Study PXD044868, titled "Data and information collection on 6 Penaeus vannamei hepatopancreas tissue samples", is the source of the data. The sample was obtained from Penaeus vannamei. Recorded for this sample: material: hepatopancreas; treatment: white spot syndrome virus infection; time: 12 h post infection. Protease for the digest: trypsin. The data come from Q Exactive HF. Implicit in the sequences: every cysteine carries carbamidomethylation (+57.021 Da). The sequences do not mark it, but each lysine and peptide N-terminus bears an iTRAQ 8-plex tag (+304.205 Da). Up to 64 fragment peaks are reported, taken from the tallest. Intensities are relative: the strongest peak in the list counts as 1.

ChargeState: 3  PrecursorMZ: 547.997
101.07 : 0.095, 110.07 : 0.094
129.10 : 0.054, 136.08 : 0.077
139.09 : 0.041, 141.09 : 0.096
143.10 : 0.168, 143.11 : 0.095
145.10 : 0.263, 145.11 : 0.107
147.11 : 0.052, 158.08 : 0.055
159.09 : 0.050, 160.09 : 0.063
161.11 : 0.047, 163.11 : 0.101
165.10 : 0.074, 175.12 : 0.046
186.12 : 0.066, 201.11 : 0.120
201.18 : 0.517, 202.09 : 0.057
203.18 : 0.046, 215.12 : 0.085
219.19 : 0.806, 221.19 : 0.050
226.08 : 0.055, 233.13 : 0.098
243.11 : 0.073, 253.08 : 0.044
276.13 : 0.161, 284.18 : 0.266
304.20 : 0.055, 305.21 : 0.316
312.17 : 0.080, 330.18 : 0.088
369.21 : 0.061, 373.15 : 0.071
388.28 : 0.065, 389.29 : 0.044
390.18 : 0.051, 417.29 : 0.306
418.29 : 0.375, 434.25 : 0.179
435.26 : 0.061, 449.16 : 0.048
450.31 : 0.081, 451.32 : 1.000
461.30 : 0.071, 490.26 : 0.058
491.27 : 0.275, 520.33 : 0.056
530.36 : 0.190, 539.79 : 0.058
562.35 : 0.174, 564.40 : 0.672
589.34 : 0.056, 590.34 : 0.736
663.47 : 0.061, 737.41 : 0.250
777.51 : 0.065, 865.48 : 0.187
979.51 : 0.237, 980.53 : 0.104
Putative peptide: EGVFQNVLK [very high, 99%]
PTMs: only the fixed ones; Intensity explained: 41%; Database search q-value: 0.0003; Neutral mass: 1640.969 Da
Peak assignments: y1 = 451.32 | y2 = 564.40 | y3 = 663.47 | y4 = 777.51 | b1 = 434.25 | b2 = 491.27 | b3 = 590.34 | b4 = 737.41 | b6 = 979.51 | a3 = 562.35 | FQN internal = 390.18 | imm. Q = 101.07 | intact tag = 305.21